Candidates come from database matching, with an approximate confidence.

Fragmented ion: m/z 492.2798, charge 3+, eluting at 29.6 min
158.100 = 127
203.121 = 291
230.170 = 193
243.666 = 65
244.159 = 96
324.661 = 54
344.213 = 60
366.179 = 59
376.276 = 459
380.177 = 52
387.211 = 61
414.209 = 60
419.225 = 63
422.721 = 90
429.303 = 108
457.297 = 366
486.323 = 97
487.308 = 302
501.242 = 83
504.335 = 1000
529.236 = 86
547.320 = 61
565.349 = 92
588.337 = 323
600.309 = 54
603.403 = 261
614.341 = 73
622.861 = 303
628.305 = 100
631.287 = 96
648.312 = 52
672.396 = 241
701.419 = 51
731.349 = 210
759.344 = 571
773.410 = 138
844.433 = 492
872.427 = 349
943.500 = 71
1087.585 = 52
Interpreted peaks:
a2: 203.121
tag ion: 230.170
y2-NH3 2+: 244.159
y1: 376.276
b6 2+: 380.177
REQ internal: 414.209
y2-H2O: 486.323
y2-NH3: 487.308
y2: 504.335
DREQ internal: 529.236
y7 2+: 565.349
y3: 603.403
y8 2+: 622.861
b5: 631.287
y9 2+: 672.396
a6: 731.349
b6: 759.344
a7: 844.433
b7: 872.427
Candidate: MVDREQLVQK[TMT6plex] 99%
Molecular formula: C60[13C]4H112N17[15N]O19S
Mass error: -0.0 ppm
Matched intensity: 71%
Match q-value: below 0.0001
Taxon: Homo sapiens

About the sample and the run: Source species: Homo sapiens. The sample: material: cultured cells. Digestion enzyme: trypsin. Instrument: Orbitrap Fusion Lumos; fragmentation: HCD.